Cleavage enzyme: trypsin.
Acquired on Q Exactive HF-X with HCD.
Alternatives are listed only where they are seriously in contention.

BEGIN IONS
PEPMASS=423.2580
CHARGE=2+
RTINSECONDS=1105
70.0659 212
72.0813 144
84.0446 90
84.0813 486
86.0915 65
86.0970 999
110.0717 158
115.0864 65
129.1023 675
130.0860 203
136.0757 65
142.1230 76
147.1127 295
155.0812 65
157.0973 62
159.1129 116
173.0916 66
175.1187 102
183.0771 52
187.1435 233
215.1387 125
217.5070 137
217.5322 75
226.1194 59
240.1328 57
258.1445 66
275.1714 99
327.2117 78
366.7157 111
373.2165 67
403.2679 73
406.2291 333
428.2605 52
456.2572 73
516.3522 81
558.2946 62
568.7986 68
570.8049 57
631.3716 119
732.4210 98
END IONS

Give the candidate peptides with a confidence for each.
1. ITDLKQK [very strong, 99%]

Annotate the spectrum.
- imm(L/I), 86.0970
- y1-H2O, 129.1023
- imm(K-NH3), 84.0813
- y1, 147.1127
- a2, 187.1435
- y1-NH3, 130.0860
- b2, 215.1387
- y5, 631.3716
- y6++, 366.7157
- y2, 275.1714
- y6, 732.4210
- imm(Q-NH3), 84.0446
- y4, 516.3522
- y3, 403.2679
- y2-NH3, 258.1445

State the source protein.
General transcription factor II-I (Gtf2i, Q9ESZ8), residues 730 to 736.

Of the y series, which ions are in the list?
y1, y2, y3, y4, y5 and y6.